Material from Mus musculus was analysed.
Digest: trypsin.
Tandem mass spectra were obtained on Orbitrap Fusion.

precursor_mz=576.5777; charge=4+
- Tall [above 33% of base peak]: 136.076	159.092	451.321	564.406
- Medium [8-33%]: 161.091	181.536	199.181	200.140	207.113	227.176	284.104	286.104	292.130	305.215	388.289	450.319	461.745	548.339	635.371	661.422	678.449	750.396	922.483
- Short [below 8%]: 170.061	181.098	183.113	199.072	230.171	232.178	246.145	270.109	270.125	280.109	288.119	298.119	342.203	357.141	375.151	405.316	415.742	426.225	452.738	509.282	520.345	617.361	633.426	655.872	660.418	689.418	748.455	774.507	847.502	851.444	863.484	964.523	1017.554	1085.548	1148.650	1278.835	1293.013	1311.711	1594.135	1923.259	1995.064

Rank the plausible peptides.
{"LLDK[TMTpro]SDTAYQWNLK[TMTpro]": "near certain"}

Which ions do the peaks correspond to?
y1 451.321, y2 564.406, y3 678.449, b2 227.176, b3 342.203, b4 774.507, b8 1148.650, b9 1311.711, y3-NH3 661.422, y4-NH3 847.502, a2 199.181, internal-DTA-H2O 270.109, internal-DTA 288.119, internal-YQ 292.130, internal-SDTA 375.151, internal-K[TMTpro]S 520.345, internal-DK[TMTpro] 548.339, internal-DK[TMTpro]S-H2O 617.361, internal-DK[TMTpro]S 635.371, internal-LDK[TMTpro]S 748.455, internal-DK[TMTpro]SD 750.396, Y immonium 136.076, W immonium 159.092, tag ion 305.215